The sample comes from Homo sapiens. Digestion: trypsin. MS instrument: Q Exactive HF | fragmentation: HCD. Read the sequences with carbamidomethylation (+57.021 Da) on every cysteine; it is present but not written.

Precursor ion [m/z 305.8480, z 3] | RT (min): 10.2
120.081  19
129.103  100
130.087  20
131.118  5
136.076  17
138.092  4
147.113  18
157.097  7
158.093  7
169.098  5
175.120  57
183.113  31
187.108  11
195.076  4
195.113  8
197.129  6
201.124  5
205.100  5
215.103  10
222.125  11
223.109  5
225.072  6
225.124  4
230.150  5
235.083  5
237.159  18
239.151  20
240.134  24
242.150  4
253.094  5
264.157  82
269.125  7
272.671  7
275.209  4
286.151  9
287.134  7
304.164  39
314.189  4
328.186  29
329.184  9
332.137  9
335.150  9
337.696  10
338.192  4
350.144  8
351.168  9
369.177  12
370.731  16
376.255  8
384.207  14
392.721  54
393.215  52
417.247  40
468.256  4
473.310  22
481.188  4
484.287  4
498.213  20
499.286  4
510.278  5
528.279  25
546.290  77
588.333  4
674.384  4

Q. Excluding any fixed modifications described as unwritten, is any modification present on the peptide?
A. No, nothing to report.

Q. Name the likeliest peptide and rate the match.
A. {"LQKEIER": "90%"}

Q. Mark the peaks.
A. 546.290 [y4]; 175.120 [y1]; 392.721 [y6-H2O++]; 393.215 [y6-NH3++]; 417.247 [y3]; 304.164 [y2]; 528.279 [y4-H2O]; 337.696 [y5++]; 286.151 [y2-H2O]; 329.184 [y5-NH3++]; 287.134 [y2-NH3]; 158.093 [y1-NH3]; 674.384 [y5]; 499.286 [b4]; 242.150 [b2]; 225.124 [b2-NH3]